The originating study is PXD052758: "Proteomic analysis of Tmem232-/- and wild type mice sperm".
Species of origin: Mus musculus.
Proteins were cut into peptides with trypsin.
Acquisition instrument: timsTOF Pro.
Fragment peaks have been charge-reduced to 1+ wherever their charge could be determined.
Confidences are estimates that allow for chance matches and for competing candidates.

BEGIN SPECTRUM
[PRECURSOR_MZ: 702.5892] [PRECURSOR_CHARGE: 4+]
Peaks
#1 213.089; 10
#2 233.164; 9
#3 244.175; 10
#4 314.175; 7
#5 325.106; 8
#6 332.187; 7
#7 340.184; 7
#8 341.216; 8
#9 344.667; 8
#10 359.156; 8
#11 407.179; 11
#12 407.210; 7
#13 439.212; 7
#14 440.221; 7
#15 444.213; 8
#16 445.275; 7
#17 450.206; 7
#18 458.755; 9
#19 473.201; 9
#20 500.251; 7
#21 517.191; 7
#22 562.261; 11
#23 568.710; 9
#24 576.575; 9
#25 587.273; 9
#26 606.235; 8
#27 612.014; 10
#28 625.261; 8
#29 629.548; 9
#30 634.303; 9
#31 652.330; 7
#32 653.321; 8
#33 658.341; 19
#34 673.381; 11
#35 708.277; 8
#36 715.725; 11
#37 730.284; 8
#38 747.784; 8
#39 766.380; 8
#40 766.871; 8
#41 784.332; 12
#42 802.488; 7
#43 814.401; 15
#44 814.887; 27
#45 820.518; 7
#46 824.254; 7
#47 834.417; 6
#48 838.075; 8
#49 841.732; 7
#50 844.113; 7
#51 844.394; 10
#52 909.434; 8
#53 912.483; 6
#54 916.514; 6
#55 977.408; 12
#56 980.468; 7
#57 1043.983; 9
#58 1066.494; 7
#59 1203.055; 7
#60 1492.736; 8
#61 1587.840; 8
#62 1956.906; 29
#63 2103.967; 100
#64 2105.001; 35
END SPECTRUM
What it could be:
1) FIQDSIFGLC[Carbamidomethyl]PHMTEDN[Deamidated]KDLIQGK (60%)
Annotated peaks:
ion	m/z
y3+ +QGK	332.187
y4+ +I	445.275
y6+ +DL	673.381
y8+ +N[Deamidated]K	916.514
y8++	458.755
y17+	1956.906
y18+ +F	2103.967
y18-NH3++	1043.983
a2+	233.164
DN[Deamidated]K internal	359.156